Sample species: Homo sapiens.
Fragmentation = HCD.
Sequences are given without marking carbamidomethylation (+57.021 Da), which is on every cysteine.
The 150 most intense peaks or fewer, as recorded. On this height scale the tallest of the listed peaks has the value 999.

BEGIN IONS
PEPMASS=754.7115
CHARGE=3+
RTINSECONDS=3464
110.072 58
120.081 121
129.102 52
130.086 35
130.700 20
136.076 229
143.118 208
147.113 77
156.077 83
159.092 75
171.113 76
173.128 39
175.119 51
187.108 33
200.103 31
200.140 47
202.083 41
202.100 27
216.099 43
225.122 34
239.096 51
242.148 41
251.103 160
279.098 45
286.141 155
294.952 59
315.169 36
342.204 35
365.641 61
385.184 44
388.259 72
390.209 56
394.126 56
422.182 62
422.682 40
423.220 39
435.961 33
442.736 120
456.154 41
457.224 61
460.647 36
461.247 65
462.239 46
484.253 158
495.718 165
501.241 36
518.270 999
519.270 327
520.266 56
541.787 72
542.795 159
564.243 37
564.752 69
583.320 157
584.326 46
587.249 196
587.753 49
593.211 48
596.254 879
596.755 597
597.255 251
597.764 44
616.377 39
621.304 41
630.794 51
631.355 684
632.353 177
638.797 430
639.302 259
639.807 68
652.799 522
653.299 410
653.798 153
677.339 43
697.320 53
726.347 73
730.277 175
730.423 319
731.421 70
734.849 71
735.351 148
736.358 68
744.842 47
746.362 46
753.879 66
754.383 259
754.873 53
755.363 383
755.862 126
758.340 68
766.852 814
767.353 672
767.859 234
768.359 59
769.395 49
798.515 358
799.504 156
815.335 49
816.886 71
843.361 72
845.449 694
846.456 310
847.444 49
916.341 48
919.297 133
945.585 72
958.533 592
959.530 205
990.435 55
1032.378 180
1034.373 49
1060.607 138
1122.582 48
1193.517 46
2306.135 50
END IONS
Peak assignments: Imm-H = 110.072, Imm-F = 120.081, int. LG-28 = 143.118, int. LG = 171.113, y(1) = 175.119, int. SN = 202.083, int. SQ = 216.099, int. LGA = 242.148, int. SNI = 315.169, int. ILD = 342.204, b(5)(2+) = 365.641, y(3) = 390.209, b(6)(2+) = 422.182, b(6)(2+) 13C = 422.682, b(3) = 456.154, y(4) = 461.247, b(7)(2+) = 495.718, y(5)-17 = 501.241, y(5) = 518.270, y(5) 13C = 519.270, b(9)-18(2+) = 587.249, b(9)-18(2+) 13C = 587.753, b(4) = 593.211, b(9)(2+) = 596.254, b(9)(2+) 13C = 596.755, b(9)(2+) 13C2 = 597.255, y(6) = 631.355, y(6) 13C = 632.353, b(10)(2+) = 652.799, b(10)(2+) 13C = 653.299, b(10)(2+) 13C2 = 653.798, b(5) = 730.277, y(7) = 730.423, y(7) 13C = 731.421, b(12)-17(2+) = 758.340, b(12)(2+) = 766.852, b(12)(2+) 13C = 767.353, b(12)(2+) 13C2 = 767.859, b(12)(2+) 13C3 = 768.359, b(6) = 843.361, y(8) = 845.449, y(8) 13C = 846.456, y(9) = 958.533, y(9) 13C = 959.530, b(7) = 990.435
Best match: (ac)-M(ox)EHHHLFSNILDVLGASQR
Reliability: high, 99%
Modified residues: acetylation on the N-terminus and oxidation on M1
Theoretical neutral mass: 2261.1011 Da
Mass error: +5.1 ppm
Explained intensity: 63%
Protein's organism: Homo sapiens
Stretches of unproven order: M1-H3, S8-N9, S17-Q18